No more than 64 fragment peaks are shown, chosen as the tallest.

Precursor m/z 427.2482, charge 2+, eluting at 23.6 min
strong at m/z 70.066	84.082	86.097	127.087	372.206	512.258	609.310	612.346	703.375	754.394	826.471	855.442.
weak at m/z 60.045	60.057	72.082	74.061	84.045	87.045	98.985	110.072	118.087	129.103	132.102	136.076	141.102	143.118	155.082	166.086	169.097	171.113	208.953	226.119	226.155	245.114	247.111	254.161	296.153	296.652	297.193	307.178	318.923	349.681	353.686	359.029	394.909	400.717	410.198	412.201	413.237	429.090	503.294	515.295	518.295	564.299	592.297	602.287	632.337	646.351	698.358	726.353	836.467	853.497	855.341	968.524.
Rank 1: RPGSGGPLL
ID confidence: 95%
Other candidates: none
Mods: none
Molecular formula: C37H64N12O11
Mass error: +0.1 ppm
Share of listed intensity explained: 26%
Bond coverage: 4 of 8
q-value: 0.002
Protein: F-box/LRR-repeat protein 19 (FBXL19, Q6PCT2)
Species: Homo sapiens
Residues whose order the peaks leave open: R1-P2, G3-G6
Ions assigned: 70.066 imm(P) | 609.310 b7 | 86.097 imm(L/I) | 512.258 b6 | 132.102 y1 | 296.153 b7-H2O++ | 254.161 b2 | 60.045 imm(S)

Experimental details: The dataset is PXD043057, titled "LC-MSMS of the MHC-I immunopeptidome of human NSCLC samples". Taxon: Homo sapiens. Experimental condition: material: lung tumor tissue; clinical group: non-small cell lung carcinoma; extract: MHC class I immunoprecipitation (W6/32), eluted peptides. Undigested sample; no protease applied. MS instrument: orbitrap.